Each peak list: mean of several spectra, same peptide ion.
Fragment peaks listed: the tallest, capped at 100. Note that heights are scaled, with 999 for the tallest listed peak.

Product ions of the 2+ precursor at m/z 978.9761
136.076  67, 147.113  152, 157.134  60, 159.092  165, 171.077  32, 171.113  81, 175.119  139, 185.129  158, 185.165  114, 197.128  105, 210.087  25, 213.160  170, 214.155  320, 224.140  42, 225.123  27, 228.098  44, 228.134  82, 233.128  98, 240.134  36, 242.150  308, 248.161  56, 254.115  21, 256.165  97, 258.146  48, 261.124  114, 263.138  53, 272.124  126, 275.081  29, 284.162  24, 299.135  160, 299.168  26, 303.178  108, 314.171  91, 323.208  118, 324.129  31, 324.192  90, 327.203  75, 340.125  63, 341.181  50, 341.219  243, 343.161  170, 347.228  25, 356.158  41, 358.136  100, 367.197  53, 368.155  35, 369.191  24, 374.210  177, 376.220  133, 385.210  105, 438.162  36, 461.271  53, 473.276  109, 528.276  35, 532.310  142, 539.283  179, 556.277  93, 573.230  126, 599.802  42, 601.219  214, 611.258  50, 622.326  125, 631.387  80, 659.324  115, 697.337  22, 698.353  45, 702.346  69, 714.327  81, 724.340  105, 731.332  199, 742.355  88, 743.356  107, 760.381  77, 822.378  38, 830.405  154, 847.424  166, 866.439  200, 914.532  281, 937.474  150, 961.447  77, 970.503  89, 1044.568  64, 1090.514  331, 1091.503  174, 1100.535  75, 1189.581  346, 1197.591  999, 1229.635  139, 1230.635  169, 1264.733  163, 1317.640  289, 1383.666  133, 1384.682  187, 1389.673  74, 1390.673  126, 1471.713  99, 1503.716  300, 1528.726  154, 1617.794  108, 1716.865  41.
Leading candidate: IGSTAGSWPYAGGNVYGATK
Match confidence: 99%
Molecular formula: C88H129N23O28 | Share of listed intensity explained: 24% | Bonds covered: 11 of 19
Peak annotations: 136.076 is Y immonium; 147.113 is y1; 159.092 is W immonium; 171.113 is b2; 240.134 is b3-H2O; 248.161 is y2; 258.146 is b3; 341.181 is b4-H2O; 376.220 is y4; 539.283 is y5; 556.277 is b7-H2O; 742.355 is b8-H2O; 866.439 is y9; 937.474 is y10; 1100.535 is y11; 1197.591 is y12; 1383.666 is y13; 1384.682 is y13 M+1

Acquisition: Sample species: Escherichia coli. Which fragmentation method? HCD.